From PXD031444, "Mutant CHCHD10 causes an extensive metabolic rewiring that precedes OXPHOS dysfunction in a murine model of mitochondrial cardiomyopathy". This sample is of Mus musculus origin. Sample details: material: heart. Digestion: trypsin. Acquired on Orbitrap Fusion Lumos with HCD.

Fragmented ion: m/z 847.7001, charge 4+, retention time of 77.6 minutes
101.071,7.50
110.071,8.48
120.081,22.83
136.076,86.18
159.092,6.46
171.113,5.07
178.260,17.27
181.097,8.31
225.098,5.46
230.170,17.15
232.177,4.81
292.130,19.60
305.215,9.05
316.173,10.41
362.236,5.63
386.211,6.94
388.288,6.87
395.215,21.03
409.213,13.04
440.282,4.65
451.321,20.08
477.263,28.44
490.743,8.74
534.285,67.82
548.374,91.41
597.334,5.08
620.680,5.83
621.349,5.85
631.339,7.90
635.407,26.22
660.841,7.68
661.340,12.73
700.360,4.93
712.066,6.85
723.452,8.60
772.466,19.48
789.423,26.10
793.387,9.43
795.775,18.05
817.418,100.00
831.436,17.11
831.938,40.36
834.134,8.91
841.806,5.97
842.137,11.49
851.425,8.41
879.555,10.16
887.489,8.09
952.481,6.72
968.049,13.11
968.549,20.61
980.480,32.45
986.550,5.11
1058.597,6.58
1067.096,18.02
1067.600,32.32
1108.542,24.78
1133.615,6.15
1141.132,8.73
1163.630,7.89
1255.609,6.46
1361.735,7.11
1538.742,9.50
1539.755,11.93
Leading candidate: [+304.2071]-GDGPWYQFPTPEK[+304.2071]EFIDHSPK[+304.2071] (prob. 0.99)
PTMs: a TMTpro tag on the N-terminus, a TMTpro tag on K13 and a TMTpro tag on K21 | Elemental formula: C140[13C]21H234N30[15N]6O43 | Precursor mass error: -1.3 ppm | Explained intensity: 66% | Backbone bonds with an ion: 14 of 20 | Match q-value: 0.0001 | Taxon: Mus musculus | Precursor neutral mass: 3386.771 Da
Fragment assignments:
- b5, 817.418
- y2, 548.374
- immonium Y, 136.076
- b3, 534.285
- b6, 980.480
- y13^2+i, 1067.600
- b2, 477.263
- y3, 635.407
- a5, 789.423
- b7, 1108.542
- immonium F, 120.081
- y11^2+i, 968.549
- y1, 451.321
- int(YQ), 292.130
- y4, 772.466
- y13^2, 1067.096
- y11^2, 968.049
- cleaved tag, 305.215
- immonium H, 110.071
- y5, 887.489
- b4, 631.339
- immonium Q, 101.071
- a6, 952.481
- immonium W, 159.092
- b8, 1255.609
- b1, 362.236
- int(HS), 225.098
- int(PTPEK[+304.2071]E), 986.550